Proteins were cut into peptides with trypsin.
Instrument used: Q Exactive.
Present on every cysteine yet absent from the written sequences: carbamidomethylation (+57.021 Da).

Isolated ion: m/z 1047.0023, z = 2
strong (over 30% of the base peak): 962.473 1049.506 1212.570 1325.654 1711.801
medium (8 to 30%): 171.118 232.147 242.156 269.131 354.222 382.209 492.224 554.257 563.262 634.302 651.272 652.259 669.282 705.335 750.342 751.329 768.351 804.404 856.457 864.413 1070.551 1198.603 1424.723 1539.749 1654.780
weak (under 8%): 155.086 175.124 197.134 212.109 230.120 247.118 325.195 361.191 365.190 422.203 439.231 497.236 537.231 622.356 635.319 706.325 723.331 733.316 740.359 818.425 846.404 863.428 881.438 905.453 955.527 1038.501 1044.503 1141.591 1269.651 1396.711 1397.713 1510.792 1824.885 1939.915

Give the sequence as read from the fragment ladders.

Precursor at m/z 1047.0023 and 2+, hence neutral mass 2091.990 Da.

In the y series, reading runs from the C-terminus and begins at water plus a proton (19.018):
y(n) 492.224: +473.206 = an unresolved gap
y(n) 563.262: +71.038 = A
y(n) 634.302: +71.040 = A
y(n) 705.335: +71.033 = A
y(n) 804.404: +99.069 = V
y(n) 905.453: +101.049 = T
y(n) 962.473: +57.020 = G
y(n) 1049.506: +87.033 = S
y(n) 1212.570: +163.064 = Y
y(n) 1325.654: +113.084 = L/I
y(n) 1424.723: +99.069 = V
y(n) 1539.749: +115.026 = D
y(n) 1654.780: +115.031 = D
y(n) 1711.801: +57.021 = G
y(n) 1824.885: +113.084 = L/I
Subtracting the last y ion from MH+: 268.11 = a gap consistent with H + M

b series from the N-terminal end, starting value H+ (1.007):
b(n) 382.209: +381.202 = an unresolved gap
b(n) 439.231: +57.022 = G
b(n) 554.257: +115.026 = D
b(n) 669.282: +115.025 = D
b(n) 768.351: +99.069 = V
b(n) 881.438: +113.087 = L/I
b(n) 1044.503: +163.065 = Y

Putting the steps together: <gap 268.11>LGDDVLYSGTVAAA<gap 473.206>. This is not a full sequence. Mass does not tell L from I, so L stands for either.

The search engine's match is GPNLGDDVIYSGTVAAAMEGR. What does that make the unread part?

- GPN: calculated 268.117, observed 268.11
- MEGR: calculated 473.206, observed 473.206
Total: 2091.990 Da calculated, 2091.990 Da from the precursor.

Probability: 99%
Peak assignments: y(12) (1212.570) | y(13) (1325.654) | y(11) (1049.506) | y(17) (1711.801) | y(10) (962.473) | y(7) (705.335) | y(14) (1424.723) | b(8)-NH3 (751.329) | y(15) (1539.749) | b(4) (382.209) | y(5) (563.262) | b(8) (768.351) | b(9)-NH3 (864.413) | y(16) (1654.780) | y(4) (492.224) | y(6) (634.302) | b(7)-NH3 (652.259) | b(6) (554.257) | b(7)-H2O (651.272) | b(8)-H2O (750.342) | b(7) (669.282) | y(8) (804.404) | b(9) (881.438) | a(8) (740.359) | y(18) (1824.885) | y(9) (905.453) | b(5)-NH3 (422.203) | internal PNLGD (497.236) | b(5) (439.231) | b(6)-NH3 (537.231) | b(9)-H2O (863.428) | b(10) (1044.503)